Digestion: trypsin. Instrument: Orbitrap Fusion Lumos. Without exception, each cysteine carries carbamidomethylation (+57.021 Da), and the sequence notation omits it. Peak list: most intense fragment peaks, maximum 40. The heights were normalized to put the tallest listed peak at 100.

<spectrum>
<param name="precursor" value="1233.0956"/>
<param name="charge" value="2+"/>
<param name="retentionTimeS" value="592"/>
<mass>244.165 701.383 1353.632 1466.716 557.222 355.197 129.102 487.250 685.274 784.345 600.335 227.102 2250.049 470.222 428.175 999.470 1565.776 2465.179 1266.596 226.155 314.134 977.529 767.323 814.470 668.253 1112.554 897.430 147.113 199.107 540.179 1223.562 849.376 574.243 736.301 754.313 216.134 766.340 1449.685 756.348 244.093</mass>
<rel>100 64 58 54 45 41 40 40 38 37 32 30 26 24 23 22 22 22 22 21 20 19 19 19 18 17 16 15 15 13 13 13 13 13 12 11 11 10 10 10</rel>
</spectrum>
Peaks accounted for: y1-H2O 129.102; y1 147.113; b2-NH3 199.107; b2 216.134; y2-H2O 226.155; internal PE 227.102; internal NE 244.093; y2 244.165; internal PES 314.134; y3-H2O 355.197; internal PESN 428.175; y4-NH3 470.222; y4 487.250; internal PESNE 557.222; y5 600.335; internal PESNEQ 685.274; y6 701.383; y7 814.470; y8 977.529; b9 999.470; b10 1112.554; y10 1266.596; y11 1353.632; y12-NH3 1449.685; y12 1466.716; y13 1565.776; y19 2250.049; parent 2465.179
Possible identities:
#1 SKPESNEQVLSCEYITLNEPK, 0.99
Modified residues: only the fixed ones | Formula: C105H169N27O39S | Precursor mass error: -1.0 ppm | Intensity explained: 82% | Backbone bonds with an ion: 12 of 20 | Neutral mass: 2464.177 Da | Order not fixed by the main ion series: S1-K2, P3-Q8, C12-E13, N18-E19